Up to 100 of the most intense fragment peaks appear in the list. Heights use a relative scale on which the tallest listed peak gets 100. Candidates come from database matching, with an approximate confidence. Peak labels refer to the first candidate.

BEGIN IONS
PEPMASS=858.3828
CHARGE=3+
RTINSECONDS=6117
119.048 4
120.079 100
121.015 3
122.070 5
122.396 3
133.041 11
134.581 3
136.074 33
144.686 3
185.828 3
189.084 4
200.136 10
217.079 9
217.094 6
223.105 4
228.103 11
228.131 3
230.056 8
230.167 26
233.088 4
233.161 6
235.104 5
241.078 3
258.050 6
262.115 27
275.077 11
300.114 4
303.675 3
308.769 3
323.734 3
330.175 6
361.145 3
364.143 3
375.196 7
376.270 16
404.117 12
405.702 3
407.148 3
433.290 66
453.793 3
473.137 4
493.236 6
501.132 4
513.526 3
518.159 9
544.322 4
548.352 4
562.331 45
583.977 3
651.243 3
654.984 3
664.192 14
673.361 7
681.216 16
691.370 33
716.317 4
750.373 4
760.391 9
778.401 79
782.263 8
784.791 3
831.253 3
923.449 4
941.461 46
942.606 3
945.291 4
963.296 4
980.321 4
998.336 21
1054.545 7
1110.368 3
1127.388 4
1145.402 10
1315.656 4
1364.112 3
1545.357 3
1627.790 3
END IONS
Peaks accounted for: y1 +K(tmt) = 376.27; y2 +G = 433.29; y3 +E = 562.33; y4 +E = 691.37; y5 +S = 778.40; y6 +Y = 941.46; y7 +L = 1054.55; y9 +FN = 1315.66; b2 +C(cam)N = 275.08; b3 +E = 404.12; b4 +N = 518.16; b5 +Y = 681.22; b6 +T = 782.26; b8 +TD = 998.34; b9 +F = 1145.40; y3-H2O = 544.32; y4-H2O = 673.36; y5-H2O = 760.39; y6-H2O = 923.45; b2-NH3 = 258.05; b4-NH3 = 501.13; b5-NH3 = 664.19; b8-H2O = 980.32; b9-H2O = 1127.39; a1 = 133.04; internal-TD-CO = 189.08; internal-NL-CO = 200.14; internal-TD = 217.08; internal-NL = 228.13; internal-FN = 262.12; internal-TDF = 364.14; internal-IFN = 375.20; internal-ENY = 407.15; imm. F = 120.08; imm. Y = 136.07; whole tag = 230.17
Plausible peptides:
#1 C(cam)NENYTTDFIFNLYSEEGK(tmt), 0.99
PTMs: carbamidomethylation on C1 and a TMT 6/10/11-plex tag on K19
Formula: C111[13C]4H166N25[15N]O39S
Calculated monoisotopic mass: 2572.1631 Da
Mass error: -14.2 ppm
Matched intensity: 81%
Cleavages seen: 15 of 18
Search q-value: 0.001
Protein match: ATP-dependent 6-phosphofructokinase, muscle type (Pfkm, P47857)
Position in protein: 631-649
Taxon: Mus musculus
Observed mass: 2572.127 Da
Stretches of unproven order: C1-N2, T7-D8, F11-N12

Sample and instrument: Material from Mus musculus was analysed. Sample details: run type: fraction series; material: striatum; mixed conditions: vehicle + L-dopa and sitagliptin + L-dopa; fraction: fraction 11. Proteins were proteolysed with trypsin. Fragmentation by HCD; spectra measured on Orbitrap Exploris 240.